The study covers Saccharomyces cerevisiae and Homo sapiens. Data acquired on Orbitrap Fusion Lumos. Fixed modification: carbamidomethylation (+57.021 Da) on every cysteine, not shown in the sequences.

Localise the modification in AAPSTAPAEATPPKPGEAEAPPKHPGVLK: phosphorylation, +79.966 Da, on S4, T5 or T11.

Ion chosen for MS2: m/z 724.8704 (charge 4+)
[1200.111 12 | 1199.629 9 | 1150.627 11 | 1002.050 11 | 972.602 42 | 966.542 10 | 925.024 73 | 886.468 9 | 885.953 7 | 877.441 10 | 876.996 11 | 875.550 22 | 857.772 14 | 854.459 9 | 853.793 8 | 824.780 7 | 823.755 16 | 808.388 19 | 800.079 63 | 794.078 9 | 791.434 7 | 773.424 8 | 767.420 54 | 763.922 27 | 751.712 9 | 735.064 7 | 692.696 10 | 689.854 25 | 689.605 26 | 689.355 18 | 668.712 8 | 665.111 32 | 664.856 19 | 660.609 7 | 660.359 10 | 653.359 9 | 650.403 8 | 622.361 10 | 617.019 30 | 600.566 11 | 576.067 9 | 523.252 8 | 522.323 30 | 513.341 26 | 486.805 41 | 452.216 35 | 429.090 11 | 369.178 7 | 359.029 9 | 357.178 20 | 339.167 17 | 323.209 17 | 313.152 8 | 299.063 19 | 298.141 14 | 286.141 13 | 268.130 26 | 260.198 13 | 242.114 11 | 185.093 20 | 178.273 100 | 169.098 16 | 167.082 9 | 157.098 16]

Take y23+++ at 800.079 and y24+++ at 823.755: this evidence fits T11 and not T5. ion(s): y23+++ at 800.079 and y24+++ at 823.755 | fits: T11 | does not fit: S4. Modification site T11, peptide AAPSTAPAEAT(ph)PPKPGEAEAPPKHPGVLK.

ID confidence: 95%
Peak labels:
y2	260.198
int PST-H2O	268.130
int PST	286.141
int PAE	298.141
int PPK	323.209
int APST	357.178
int APAE	369.178
y9++	486.805
y5	513.341
y10++	522.323
y18+++	617.019
y12++	622.361
y6	650.403
y27++++	689.355
y27++++ 13C	689.605
y27++++ 13C2	689.854
y15++	763.922
y23+++	800.079
y24+++	823.755
y8	875.550
y18++	925.024
y19-H3PO4++	966.542
y9	972.602
y23-H3PO4++	1150.627